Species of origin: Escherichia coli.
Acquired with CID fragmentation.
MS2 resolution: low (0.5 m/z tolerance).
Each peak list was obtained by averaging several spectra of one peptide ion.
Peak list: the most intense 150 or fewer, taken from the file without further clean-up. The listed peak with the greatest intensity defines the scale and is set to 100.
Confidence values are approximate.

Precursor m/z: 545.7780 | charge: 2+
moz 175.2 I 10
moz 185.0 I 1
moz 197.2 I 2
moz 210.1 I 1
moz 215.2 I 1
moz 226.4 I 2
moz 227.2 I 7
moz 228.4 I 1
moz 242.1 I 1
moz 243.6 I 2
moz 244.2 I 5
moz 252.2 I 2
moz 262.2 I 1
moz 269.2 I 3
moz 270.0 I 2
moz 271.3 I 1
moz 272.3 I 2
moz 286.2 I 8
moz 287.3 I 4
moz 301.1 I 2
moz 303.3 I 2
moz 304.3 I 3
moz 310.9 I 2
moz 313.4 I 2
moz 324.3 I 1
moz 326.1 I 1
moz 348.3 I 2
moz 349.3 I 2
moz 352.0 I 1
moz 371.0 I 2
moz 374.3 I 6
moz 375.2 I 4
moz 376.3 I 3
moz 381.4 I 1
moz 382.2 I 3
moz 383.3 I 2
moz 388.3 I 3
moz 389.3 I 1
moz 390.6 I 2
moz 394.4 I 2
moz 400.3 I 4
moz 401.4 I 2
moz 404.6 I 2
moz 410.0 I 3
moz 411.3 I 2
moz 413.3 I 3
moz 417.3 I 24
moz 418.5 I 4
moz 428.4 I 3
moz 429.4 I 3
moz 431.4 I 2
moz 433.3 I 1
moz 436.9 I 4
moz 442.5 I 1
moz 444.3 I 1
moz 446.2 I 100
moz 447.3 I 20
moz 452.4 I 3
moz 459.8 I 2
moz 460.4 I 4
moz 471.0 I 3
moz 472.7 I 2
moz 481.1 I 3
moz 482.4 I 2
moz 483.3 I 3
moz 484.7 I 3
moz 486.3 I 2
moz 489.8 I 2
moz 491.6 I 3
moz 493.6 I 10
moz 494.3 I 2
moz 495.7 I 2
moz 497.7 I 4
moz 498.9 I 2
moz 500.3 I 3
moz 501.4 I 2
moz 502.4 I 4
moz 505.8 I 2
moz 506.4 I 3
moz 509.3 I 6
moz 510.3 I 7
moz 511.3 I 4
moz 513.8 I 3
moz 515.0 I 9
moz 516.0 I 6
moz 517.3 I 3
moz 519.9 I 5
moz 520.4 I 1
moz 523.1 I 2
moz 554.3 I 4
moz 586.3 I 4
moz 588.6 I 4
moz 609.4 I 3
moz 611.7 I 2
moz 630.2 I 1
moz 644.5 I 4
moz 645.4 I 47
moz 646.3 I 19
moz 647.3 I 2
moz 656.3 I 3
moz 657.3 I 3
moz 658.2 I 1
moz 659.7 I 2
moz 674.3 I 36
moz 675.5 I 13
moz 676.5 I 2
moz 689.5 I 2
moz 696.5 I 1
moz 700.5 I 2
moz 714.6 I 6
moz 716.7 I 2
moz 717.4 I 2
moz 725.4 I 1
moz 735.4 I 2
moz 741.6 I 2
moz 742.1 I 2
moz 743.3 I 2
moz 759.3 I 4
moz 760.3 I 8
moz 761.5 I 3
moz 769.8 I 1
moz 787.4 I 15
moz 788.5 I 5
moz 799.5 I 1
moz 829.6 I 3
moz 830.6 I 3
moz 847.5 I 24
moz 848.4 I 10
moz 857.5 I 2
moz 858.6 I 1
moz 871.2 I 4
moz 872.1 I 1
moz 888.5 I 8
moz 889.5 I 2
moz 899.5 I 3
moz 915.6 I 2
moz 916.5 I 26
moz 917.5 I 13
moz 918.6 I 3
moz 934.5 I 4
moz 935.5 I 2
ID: SRSDVELER (high, 99%)
Theoretical neutral mass: 1089.5415 Da; Cleavages seen: 6 of 8; Protein match: GMP reductase (guaC, P60560); Residues: 25-33; Protein's organism: Escherichia coli; Stretches of unproven order: S1-R2, V5-E6
Labelled peaks: 175.2 y1+ | 227.2 b2-NH3+ | 244.2 b2+ | 286.2 y2-H2O+ | 303.3 a3+ | 304.3 y2+ | 400.3 y3-NH3+ | 417.3 y3+ | 446.2 b4+ | 447.3 b4+ 13C | 645.4 y5+ | 646.3 y5+ 13C | 656.3 b6-H2O+ | 657.3 b6-NH3+ | 658.2 b6-NH3+ 13C | 674.3 b6+ | 760.3 y6+ | 787.4 b7+ | 788.5 b7+ 13C | 847.5 y7+ | 848.4 y7+ 13C | 899.5 b8-NH3+ | 916.5 b8+ | 917.5 b8+ 13C